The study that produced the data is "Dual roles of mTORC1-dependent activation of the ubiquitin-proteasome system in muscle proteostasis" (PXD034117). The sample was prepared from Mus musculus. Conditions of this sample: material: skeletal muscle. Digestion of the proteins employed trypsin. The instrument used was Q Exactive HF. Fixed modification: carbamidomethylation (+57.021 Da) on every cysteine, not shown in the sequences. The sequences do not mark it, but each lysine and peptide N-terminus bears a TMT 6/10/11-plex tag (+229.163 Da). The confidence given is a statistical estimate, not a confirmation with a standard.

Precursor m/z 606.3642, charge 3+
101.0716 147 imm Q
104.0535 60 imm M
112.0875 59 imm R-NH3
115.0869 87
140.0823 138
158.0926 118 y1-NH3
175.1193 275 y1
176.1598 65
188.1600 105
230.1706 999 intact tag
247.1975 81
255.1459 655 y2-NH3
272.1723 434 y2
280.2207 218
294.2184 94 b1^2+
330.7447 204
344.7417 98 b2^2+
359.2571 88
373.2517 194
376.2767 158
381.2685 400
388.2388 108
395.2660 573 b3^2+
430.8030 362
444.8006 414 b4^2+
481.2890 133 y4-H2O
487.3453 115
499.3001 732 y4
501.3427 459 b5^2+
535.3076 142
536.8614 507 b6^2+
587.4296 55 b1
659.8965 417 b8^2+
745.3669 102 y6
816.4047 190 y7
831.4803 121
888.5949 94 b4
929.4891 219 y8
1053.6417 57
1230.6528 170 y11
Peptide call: KTTVLAMDQVPR
Probability correct: 0.99
Calculated mass: 1816.0646 Da
Matched intensity: 73%
Backbone bonds with an ion: 9 of 11